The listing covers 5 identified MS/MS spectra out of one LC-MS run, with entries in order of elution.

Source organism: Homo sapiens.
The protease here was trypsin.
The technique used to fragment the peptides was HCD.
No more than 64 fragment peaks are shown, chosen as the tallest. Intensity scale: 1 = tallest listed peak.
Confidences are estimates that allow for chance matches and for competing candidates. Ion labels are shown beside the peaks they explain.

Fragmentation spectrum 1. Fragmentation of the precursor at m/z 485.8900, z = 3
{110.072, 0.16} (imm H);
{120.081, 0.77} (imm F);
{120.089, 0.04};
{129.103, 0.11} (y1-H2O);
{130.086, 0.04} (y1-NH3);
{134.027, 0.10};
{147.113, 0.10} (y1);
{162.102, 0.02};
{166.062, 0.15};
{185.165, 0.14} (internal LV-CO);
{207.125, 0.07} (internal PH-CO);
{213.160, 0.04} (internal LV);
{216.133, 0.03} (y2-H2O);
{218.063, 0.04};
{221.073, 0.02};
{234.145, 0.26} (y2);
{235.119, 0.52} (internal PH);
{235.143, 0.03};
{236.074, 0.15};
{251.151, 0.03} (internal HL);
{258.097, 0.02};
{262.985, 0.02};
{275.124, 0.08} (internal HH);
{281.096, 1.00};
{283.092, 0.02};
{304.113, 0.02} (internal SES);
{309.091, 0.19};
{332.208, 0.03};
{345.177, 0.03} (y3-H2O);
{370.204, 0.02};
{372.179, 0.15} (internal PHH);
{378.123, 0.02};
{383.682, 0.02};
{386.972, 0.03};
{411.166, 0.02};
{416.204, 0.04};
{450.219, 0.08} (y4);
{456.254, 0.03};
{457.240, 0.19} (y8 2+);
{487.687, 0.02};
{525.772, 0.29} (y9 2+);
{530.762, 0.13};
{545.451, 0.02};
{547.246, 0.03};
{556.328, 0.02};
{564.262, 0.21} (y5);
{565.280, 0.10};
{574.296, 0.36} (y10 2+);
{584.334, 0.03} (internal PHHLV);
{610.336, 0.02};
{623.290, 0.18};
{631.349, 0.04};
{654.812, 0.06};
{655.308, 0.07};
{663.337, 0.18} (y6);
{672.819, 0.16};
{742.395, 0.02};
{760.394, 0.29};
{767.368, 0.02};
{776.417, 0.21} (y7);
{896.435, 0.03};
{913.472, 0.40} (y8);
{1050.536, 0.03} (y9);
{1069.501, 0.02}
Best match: FC(cam)PHHLVNSESK isolated at M+1
Confidence in the match: good
Also possible: none
Explained intensity: 58%; Bond coverage: 9 of 11; Source protein: DDB1- and CUL4-associated factor 8 (DCAF8, Q5TAQ9); Precursor neutral mass: 1454.648 Da (M+1 peak); Residues the ladder does not order: F1-C2, S9-E10

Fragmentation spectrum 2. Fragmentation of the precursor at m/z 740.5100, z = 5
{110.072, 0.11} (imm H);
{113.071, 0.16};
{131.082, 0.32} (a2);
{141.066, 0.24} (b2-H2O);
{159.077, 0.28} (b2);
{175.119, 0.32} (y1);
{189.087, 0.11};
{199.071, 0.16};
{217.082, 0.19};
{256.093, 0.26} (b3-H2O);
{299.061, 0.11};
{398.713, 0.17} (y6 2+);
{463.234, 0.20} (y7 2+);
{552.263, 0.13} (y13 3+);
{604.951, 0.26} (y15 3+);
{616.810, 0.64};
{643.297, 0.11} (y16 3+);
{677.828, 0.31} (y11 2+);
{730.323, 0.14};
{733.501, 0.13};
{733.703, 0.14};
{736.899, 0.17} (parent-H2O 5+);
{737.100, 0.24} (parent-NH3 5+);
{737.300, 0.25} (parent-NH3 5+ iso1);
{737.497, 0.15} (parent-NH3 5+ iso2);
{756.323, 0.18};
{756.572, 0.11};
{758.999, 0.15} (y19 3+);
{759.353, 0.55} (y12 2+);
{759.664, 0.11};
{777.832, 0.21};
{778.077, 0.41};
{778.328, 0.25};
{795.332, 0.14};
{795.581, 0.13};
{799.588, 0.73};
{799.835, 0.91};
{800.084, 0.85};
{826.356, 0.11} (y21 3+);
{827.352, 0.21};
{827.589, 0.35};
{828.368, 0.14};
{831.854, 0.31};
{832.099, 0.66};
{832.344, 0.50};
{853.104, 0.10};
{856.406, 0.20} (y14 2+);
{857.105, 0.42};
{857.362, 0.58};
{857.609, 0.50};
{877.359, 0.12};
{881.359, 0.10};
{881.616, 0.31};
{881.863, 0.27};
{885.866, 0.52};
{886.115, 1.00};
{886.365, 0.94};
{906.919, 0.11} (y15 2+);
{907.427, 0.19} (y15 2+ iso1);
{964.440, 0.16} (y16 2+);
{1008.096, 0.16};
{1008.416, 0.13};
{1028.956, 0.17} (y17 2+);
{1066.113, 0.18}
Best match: GTDTESSGEDKDSDSMEDTGHYSINDENRVHDR
Confidence in the match: good
Also possible: none
Precursor mass error: +5.2 ppm; Explained intensity: 28%; Bond coverage: 13 of 32; Source protein: DDB1- and CUL4-associated factor 8 (DCAF8, Q5TAQ9); Precursor neutral mass: 3697.514 Da; Residues the ladder does not order: G1-T2, D3-D12, S13-D14, S15-M16, S23-D26, N28-D32

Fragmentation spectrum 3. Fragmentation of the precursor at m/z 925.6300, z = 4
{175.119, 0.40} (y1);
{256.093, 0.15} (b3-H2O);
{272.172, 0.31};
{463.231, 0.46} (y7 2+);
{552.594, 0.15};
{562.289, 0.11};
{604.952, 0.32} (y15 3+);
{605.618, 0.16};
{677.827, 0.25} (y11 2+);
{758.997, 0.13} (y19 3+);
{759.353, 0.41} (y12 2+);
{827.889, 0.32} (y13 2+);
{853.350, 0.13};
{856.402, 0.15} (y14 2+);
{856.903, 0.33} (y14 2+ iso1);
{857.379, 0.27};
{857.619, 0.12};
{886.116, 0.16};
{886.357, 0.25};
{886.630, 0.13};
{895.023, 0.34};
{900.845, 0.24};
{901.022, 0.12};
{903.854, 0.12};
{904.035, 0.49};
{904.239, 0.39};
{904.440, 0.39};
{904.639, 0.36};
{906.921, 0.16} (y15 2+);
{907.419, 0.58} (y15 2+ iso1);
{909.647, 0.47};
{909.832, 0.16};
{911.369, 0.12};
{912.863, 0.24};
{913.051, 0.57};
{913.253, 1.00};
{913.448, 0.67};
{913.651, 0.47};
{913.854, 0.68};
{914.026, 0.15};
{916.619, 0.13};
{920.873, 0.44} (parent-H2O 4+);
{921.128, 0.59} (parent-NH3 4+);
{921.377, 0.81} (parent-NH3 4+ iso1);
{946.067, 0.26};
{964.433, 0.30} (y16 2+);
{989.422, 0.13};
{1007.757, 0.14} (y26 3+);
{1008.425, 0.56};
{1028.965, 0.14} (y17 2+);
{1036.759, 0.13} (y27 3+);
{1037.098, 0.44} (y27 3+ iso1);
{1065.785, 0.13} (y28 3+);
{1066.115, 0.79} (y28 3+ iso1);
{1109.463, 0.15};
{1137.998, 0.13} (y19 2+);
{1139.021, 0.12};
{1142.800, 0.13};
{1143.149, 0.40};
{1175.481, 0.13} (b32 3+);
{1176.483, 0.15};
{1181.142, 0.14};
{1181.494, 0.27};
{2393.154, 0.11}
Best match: GTDTESSGEDKDSDSMEDTGHYSINDENRVHDR isolated at M+1
Confidence in the match: good
Also possible: none
Explained intensity: 41%; Bond coverage: 13 of 32; Source protein: DDB1- and CUL4-associated factor 8 (DCAF8, Q5TAQ9); Precursor neutral mass: 3698.491 Da (M+1 peak); Residues the ladder does not order: G1-E5, G8-D14, S15-M16, S23-D26, E27-D32

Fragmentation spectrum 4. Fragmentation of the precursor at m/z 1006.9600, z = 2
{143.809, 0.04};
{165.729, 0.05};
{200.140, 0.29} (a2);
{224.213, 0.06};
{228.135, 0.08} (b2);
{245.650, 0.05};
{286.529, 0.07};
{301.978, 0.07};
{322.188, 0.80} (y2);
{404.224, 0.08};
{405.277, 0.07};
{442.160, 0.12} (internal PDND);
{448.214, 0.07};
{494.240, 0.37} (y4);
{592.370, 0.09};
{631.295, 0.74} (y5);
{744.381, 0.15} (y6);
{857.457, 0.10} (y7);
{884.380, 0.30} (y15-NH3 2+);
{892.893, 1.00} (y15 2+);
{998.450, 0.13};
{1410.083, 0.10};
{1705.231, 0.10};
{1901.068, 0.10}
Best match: NLPDNDNEENLIHGDFR isolated at M+1
Confidence in the match: good
Also possible: none
Explained intensity: 79%; Bond coverage: 6 of 16; Source protein: Acyl-CoA dehydrogenase family member 11 (ACAD11, Q709F0); Precursor neutral mass: 2011.905 Da (M+1 peak); Residues the ladder does not order: N1-L2, P3-N10, G14-D15, F16-R17

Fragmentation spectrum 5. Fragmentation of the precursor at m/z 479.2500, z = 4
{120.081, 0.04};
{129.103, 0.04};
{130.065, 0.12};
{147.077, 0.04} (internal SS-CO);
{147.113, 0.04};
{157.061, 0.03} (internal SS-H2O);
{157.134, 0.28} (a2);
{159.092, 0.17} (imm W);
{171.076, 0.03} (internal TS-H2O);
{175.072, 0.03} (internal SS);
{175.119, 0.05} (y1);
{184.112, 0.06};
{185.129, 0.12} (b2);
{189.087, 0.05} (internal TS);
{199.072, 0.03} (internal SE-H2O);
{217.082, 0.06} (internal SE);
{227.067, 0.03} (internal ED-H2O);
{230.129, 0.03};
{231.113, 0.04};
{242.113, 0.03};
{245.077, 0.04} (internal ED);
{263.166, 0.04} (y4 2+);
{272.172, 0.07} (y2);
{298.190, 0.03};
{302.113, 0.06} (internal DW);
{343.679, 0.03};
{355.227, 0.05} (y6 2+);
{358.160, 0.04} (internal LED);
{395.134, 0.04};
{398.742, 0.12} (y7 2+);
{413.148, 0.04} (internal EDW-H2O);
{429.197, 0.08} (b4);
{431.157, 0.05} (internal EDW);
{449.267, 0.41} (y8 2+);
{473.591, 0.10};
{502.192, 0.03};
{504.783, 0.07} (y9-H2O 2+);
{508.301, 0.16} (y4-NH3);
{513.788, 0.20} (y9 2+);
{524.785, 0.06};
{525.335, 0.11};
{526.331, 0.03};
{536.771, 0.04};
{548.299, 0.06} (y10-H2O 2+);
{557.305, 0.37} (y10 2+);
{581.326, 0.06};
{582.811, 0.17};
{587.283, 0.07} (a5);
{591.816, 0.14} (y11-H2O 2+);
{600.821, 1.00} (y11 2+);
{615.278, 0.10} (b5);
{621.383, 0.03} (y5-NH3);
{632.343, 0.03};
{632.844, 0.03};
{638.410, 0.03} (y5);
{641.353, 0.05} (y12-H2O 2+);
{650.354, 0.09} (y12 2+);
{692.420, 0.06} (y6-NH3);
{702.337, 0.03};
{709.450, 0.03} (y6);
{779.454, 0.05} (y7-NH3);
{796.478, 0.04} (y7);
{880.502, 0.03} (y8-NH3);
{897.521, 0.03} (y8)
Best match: ALEDWVSSETSALPRPR
Confidence in the match: firm
Also possible: none
Precursor mass error: +3.4 ppm; Explained intensity: 79%; Bond coverage: 13 of 16; Source protein: DDB1- and CUL4-associated factor 8 (DCAF8, Q5TAQ9); Precursor neutral mass: 1912.971 Da; Residues the ladder does not order: A1-L2, E3-D4, P14-R15